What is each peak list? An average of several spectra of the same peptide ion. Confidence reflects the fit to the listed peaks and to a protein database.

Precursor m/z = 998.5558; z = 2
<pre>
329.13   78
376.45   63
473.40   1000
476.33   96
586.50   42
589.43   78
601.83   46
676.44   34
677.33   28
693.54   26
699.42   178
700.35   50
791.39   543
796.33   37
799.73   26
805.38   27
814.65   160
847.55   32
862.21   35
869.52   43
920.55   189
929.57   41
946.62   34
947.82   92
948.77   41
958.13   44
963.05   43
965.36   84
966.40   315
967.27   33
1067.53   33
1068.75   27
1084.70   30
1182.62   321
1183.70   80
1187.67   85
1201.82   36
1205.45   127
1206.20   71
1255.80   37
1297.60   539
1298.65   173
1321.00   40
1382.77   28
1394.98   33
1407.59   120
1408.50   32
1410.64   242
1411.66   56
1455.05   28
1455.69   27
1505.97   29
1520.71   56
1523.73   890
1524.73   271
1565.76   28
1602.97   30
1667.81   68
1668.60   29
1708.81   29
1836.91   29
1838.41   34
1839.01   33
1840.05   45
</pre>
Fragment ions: {"y1 +K[TMT6plex]": 376.45, "y2 +P": 473.40, "y3 +L": 586.50, "y4 +L": 699.42, "y5 +D": 814.65, "y6 +D": 929.57, "y8 +EF": 1205.45, "y10 +SD": 1407.59, "y11 +I": 1520.71, "y12 +F": 1667.81, "b1 +[TMT6plex]-V": 329.13, "b2 +F": 476.33, "b3 +I": 589.43, "b4 +S": 676.44, "b5 +D": 791.39, "b6 +E": 920.55, "b7 +F": 1067.53, "b8 +D": 1182.62, "b9 +D": 1297.60, "b10 +L": 1410.64, "b11 +L": 1523.73, "y5-H2O": 796.33, "y8-H2O": 1187.67, "y4 isotope": 700.35, "b8 isotope": 1183.70, "b9 isotope": 1298.65, "y10 isotope": 1408.50, "b10 isotope": 1411.66, "b11 isotope": 1524.73}
Rank 1: [TMT6plex]-VFISDEFDDLLPK[TMT6plex]
Est. probability: 99%
Modified residues: a TMT 6/10/11-plex tag on the N-terminus and a TMT 6/10/11-plex tag on K13
Theoretical neutral mass: 1995.0970 Da
Matched intensity: 78%

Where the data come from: Organism: Zea mays. Fragmentation type: CID. Fragment m/z values are accurate only to about 0.5.